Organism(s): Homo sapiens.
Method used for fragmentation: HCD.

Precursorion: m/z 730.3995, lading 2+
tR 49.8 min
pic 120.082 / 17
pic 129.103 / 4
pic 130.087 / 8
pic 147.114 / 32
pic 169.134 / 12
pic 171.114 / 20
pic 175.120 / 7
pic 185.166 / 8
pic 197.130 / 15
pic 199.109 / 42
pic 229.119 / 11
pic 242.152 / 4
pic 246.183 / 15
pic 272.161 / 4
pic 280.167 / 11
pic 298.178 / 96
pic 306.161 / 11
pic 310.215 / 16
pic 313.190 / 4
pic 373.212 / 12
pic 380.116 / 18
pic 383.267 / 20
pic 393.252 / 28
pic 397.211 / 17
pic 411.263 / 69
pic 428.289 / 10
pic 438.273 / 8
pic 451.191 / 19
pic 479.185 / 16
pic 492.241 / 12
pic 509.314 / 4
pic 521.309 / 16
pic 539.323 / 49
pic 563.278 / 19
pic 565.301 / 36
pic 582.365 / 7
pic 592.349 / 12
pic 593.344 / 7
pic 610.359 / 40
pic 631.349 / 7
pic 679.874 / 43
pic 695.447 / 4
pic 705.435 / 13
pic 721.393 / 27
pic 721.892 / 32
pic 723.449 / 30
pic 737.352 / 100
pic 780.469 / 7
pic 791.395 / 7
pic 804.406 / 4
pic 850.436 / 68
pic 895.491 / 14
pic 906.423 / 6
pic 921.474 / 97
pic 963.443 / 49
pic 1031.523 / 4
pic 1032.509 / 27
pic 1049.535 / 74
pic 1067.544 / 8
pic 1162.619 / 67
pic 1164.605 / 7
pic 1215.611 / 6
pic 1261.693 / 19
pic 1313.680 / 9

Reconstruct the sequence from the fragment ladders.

Precursor m/z 730.3995, charge 2+, neutral mass 1458.784 Da.

Series: y; read from: C-terminus; start: water plus a proton (19.018):
y1 147.114: +128.096 = K
y2 246.183: +99.069 = V
y3 393.252: +147.069 = F
y5 565.301: +172.049 = possibly D + G (order not shown)
y7 737.352: +172.051 = possibly D + G (order not shown)
y8 850.436: +113.084 = L/I
y9 921.474: +71.038 = A
y10 1049.535: +128.061 = Q
y11 1162.619: +113.084 = L/I
y12 1261.693: +99.074 = V
From the end of the y ladder to the whole peptide (MH+): 198.10 = possibly P + T (order not shown)

The b-ion series, read from the N-terminus, with a start of 1.007 (one proton):
b2 199.109: +198.102 = possibly P + T (order not shown)
b3 298.178: +99.069 = V
b4 411.263: +113.085 = L/I
b5 539.323: +128.060 = Q
b6 610.359: +71.036 = A
b7 723.449: +113.090 = L/I
b8 780.469: +57.020 = G
b9 895.491: +115.022 = D
b11 1067.544: +172.053 = possibly D + G (order not shown)
b13 1313.680: +246.136 = possibly F + V (order not shown)
Taking water and the last b ion from MH+ leaves 128.10 = K

These steps get as far as [gap 198.102]VLQALGD[gap 172.053]FVK, leaving the gaps open. Any L could be I.

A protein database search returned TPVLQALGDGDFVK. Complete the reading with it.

198.102 Da is TP, whose residues add up to 198.100.
172.053 Da is GD, whose residues add up to 172.048.
Calculated mass 1458.772 Da; observed 1458.784 Da.

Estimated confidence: high, 99%
Fragment assignments: 120.082: imm F, 129.103: y1-H2O, 130.087: y1-NH3, 147.114: y1, 169.134: internal PV-CO, 171.114: a2, 197.130: internal PV, 199.109: b2, 242.152: internal LQ, 246.183: y2, 280.167: b3-H2O, 298.178: b3, 310.215: internal PVL, 313.190: internal LQA, 383.267: a4, 393.252: y3, 411.263: b4, 438.273: internal PVLQ, 509.314: internal PVLQA, 521.309: b5-H2O, 539.323: b5, 565.301: y5, 582.365: a6, 592.349: b6-H2O, 610.359: b6, 631.349: y12(2+), 679.874: y13(2+), 695.447: a7, 705.435: b7-H2O, 721.393: precursor-H2O(2+), 721.892: precursor-NH3(2+), 723.449: b7, 737.352: y7, 780.469: b8, 850.436: y8, 895.491: b9, 921.474: y9, 1031.523: y10-H2O, 1032.509: y10-NH3, 1049.535: y10, 1067.544: b11, 1162.619: y11, 1261.693: y12, 1313.680: b13